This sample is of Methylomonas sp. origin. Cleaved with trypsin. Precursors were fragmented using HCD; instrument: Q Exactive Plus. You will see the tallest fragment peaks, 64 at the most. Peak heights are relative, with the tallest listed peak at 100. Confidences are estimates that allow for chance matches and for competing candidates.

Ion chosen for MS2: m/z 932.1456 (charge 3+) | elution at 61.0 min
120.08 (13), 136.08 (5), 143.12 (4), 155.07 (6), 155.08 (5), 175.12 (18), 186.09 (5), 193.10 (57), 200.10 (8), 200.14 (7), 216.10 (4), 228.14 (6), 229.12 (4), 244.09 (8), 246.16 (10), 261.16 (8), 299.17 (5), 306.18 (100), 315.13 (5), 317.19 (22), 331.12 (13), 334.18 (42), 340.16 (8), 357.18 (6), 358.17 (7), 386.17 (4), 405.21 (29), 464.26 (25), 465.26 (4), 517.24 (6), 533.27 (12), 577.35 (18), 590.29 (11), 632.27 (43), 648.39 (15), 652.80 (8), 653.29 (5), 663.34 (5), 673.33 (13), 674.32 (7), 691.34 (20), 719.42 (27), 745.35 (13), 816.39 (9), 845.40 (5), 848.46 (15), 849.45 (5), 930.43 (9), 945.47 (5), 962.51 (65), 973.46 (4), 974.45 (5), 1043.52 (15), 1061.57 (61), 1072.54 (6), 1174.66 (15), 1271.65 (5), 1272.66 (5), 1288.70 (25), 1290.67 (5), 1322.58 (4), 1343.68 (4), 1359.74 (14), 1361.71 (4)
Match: (+57.02)-YIAQGTPGFSGADLANLVNEAALFAAR
Match probability: 75%
Fragment ions: {"175.12": "y_1", "246.16": "y_2", "317.19": "y_3", "464.26": "y_4", "577.35": "y_5", "648.39": "y_6", "719.42": "y_7", "848.46": "y_8", "962.51": "y_9", "1061.57": "y_10", "1174.66": "y_11", "1288.70": "y_12", "1359.74": "y_13", "334.18": "b_2", "405.21": "b_3", "533.27": "b_4", "590.29": "b_5", "691.34": "b_6", "849.45": "y_17-H2O++", "673.33": "b_6-H2O", "193.10": "a_1", "306.18": "a_2", "155.08": "int. PG", "186.09": "int. QG", "200.10": "int. AQ", "200.14": "int. NL-CO", "216.10": "int. SGA", "228.14": "int. NL", "229.12": "int. DL", "244.09": "int. NE", "261.16": "int. LF", "299.17": "int. LAN", "315.13": "int. NEA", "331.12": "int. SGAD", "358.17": "int. AQGT", "386.17": "int. NEAA", "120.08": "immonium F", "136.08": "immonium Y"}